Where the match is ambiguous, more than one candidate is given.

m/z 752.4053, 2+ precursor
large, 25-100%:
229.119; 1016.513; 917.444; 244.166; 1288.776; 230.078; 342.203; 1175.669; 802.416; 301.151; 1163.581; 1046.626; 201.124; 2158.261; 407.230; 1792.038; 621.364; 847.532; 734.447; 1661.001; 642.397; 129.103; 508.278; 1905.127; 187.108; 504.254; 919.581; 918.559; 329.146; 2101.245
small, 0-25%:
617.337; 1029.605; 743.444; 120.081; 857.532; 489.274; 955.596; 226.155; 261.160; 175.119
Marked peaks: 244.166 = y_2 | 407.230 = y_3 | 508.278 = y_4 | 621.364 = y_5 | 734.447 = y_6 | 847.532 = y_7 | 1046.626 = y_9 | 1175.669 = y_10 | 230.078 = b_3 | 329.146 = b_4 | 129.103 = y_1-H2O | 226.155 = y_2-H2O | 1029.605 = y_9-NH3 | 301.151 = a_4
Peptide: GGDVEQALLLTYPK
How sure: 99%
Monoisotopic mass: 1502.7981 Da
Protein match: Membrane protein insertase YidC (yidC, A0A427KH06)
Position in protein: 75-88
Neutral mass: 1502.796 Da

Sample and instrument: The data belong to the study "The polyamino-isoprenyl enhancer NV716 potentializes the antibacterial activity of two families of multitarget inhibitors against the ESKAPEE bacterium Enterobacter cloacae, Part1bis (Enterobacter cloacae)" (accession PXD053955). In terms of species, the sample is from Enterobacter cloacae. Sample conditions: strain: ATCC 23355; material: cell lysate; extract: streptavidin enrichment of click-labelled proteins. Proteolysis was carried out with trypsin. Recorded on Q Exactive Plus. Fragment m/z values are singly charged equivalents where a charge could be assigned, and as recorded otherwise.